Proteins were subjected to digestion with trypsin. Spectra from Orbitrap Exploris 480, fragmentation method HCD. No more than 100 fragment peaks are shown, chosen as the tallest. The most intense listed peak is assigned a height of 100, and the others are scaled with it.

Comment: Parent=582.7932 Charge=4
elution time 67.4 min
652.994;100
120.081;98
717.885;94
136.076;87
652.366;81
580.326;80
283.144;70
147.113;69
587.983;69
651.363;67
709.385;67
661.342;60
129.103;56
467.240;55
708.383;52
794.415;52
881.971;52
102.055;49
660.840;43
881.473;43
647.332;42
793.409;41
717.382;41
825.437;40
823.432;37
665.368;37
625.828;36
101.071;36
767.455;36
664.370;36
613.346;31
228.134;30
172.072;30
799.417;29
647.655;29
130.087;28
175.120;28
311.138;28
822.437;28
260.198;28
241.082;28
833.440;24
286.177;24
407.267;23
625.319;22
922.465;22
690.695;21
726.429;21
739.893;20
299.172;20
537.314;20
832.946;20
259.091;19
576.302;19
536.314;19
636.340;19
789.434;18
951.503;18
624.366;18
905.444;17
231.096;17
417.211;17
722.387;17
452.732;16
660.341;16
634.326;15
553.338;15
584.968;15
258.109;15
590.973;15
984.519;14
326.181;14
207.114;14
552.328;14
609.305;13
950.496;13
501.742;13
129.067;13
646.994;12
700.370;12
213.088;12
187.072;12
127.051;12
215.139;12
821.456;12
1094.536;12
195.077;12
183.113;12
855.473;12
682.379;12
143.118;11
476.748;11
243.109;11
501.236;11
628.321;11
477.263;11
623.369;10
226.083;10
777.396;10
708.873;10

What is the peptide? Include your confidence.
  EEIGEENKQSSLEEIFKYR (0.99)

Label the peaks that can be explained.
175.120: y1 | 613.346: y4 | 726.429: y5 | 855.473: y6 | 984.519: y7 | 636.340: y10++ | 700.370: y11++ | 467.240: y11+++ | 590.973: y14+++ | 652.994: y16+++ | 690.695: y17+++ | 259.091: b2 | 241.082: b2-H2O | 102.055: a1 | 231.096: a2 | 101.071: Imm-Q | 120.081: Imm-F | 136.076: Imm-Y
Probable co-eluting peptide: RFYLAGNQEQEFLK (3+, m/z 581.63): 147.113: y1 | 260.198: y2 | 407.267: y3 | 580.326: b4 | 651.363: b5 | 664.370: y5 | 708.383: b6 | 793.409: y6